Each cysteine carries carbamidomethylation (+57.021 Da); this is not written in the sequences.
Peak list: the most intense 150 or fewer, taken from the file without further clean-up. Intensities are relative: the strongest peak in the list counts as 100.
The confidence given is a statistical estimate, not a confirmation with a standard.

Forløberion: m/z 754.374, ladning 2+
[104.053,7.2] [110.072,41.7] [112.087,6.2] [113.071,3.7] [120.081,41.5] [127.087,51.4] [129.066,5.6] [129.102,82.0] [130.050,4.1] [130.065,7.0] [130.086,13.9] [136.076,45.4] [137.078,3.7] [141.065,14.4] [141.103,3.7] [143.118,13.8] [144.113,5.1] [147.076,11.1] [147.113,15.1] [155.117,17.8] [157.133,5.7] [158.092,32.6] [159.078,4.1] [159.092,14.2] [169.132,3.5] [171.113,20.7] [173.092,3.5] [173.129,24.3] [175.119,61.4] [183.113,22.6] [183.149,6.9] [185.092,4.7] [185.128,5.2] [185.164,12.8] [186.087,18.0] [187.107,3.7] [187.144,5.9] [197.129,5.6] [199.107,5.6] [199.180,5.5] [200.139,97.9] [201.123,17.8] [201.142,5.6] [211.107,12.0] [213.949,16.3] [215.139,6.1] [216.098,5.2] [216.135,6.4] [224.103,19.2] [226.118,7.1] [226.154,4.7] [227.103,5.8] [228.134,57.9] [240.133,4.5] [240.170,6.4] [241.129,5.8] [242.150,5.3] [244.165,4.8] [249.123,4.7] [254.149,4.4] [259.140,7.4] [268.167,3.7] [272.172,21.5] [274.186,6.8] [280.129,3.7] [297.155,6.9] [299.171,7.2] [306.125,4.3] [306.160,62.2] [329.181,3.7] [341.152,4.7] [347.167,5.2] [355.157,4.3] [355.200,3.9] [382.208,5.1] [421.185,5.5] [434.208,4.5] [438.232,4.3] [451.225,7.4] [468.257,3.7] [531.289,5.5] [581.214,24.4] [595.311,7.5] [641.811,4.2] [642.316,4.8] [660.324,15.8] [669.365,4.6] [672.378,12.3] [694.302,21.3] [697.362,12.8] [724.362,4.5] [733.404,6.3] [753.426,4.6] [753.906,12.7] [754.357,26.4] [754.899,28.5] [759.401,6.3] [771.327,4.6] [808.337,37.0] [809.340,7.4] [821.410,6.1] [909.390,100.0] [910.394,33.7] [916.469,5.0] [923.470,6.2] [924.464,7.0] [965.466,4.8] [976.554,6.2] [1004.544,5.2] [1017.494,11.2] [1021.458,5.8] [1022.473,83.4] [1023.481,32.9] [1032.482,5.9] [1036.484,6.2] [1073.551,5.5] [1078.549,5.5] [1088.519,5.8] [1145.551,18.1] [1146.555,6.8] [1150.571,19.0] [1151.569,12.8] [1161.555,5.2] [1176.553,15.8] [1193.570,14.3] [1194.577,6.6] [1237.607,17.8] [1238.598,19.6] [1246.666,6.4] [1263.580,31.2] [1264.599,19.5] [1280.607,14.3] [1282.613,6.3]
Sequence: NLSK[Carbamyl]LTNLCDMR (90%)
Explained intensity: 46% | Cleavages seen: 10 of 11 | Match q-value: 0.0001 | Source protein: VWFA domain-containing protein (DPMN_101876, A0A9D4LI89) | Protein positions: 285-296 | Order taken from the database: N1-L2
Ions assigned: immonium M (104.05), immonium R-NH3 (112.09), y1-NH3 (158.09), int LS-CO (173.13), y1 (175.12), int LS-H2O (183.11), int LT-CO (187.14), int LT-H2O (197.13), a2 (200.14), int LS (201.12), a2+i (201.14), b2-NH3 (211.11), int LT (215.14), int TN (216.10), b2 (228.13), int SK[Carbamyl]-H2O (241.13), int SK[Carbamyl] (259.14), b3-H2O (297.16), y2 (306.16), int LTN (329.18), y3 (421.19), b4-H2O (468.26), y4 (581.21), y5 (694.30), y6 (808.34), y6+i (809.34), y7 (909.39), y7+i (910.39), y8 (1022.47), y8+i (1023.48), y9-NH3 (1176.55), y9 (1193.57), y9+i (1194.58), y10-NH3 (1263.58), y10 (1280.61)

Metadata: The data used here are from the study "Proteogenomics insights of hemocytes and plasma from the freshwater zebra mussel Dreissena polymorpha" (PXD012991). organism=Dreissena polymorpha. Peptides were generated by digestion with trypsin. The instrument was Q Exactive.